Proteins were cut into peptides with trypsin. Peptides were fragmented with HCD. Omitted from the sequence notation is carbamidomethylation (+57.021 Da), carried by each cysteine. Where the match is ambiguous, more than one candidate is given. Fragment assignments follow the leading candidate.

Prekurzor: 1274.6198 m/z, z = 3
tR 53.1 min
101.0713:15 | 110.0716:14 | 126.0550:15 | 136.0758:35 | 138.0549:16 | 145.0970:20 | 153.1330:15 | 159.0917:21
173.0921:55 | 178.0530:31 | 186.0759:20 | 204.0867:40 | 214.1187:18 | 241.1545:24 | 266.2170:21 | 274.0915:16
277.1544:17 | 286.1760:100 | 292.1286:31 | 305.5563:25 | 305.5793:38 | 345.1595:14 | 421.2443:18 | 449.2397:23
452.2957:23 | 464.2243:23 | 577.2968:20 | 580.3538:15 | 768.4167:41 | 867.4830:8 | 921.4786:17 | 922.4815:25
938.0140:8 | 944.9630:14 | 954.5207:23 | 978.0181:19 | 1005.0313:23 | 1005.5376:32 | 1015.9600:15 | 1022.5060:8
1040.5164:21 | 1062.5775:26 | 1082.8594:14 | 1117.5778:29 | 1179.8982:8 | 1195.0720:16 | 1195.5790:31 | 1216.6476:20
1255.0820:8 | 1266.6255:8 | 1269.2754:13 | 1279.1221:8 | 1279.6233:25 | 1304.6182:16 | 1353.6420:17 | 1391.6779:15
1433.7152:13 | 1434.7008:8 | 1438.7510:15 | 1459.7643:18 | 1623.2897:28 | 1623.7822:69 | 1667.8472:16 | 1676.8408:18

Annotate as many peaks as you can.
imm Q 101.0713
imm H 110.0716
imm Y 136.0758
a2 145.0970
y1 153.1330
imm W 159.0917
b2 173.0921
y2 266.2170
int(IY) 277.1544
b3 286.1760
int(YQ) 292.1286
a4 421.2443
b4 449.2397
y3 452.2957
int(PQTH) 464.2243
b5 577.2968
y4 580.3538
y6 768.4167
y7 867.4830
y8 954.5207
b18-NH3^2 1015.9600
b9-H2O 1022.5060
b9 1040.5164
y9 1117.5778
y21^2 1195.0720
y21^2+i 1195.5790
y10 1216.6476
y23^2 1279.1221
y25^2 1391.6779
b13 1433.7152
b13+i 1434.7008
y13 1459.7643
y29^2 1623.2897
y29^2+i 1623.7822

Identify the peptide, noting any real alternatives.
TAIYQPQTHPQPAPYGHCVTDSGVVYSVGMQWLK[+6.0201], near certain, 99%

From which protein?
Fibronectin (Fn1, P11276), residues 291 to 324.

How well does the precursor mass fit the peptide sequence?
The m/z should be 1274.6218 in theory, so the error is -1.6 ppm.

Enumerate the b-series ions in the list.
b2, b3, b4, b5, b9 and b13.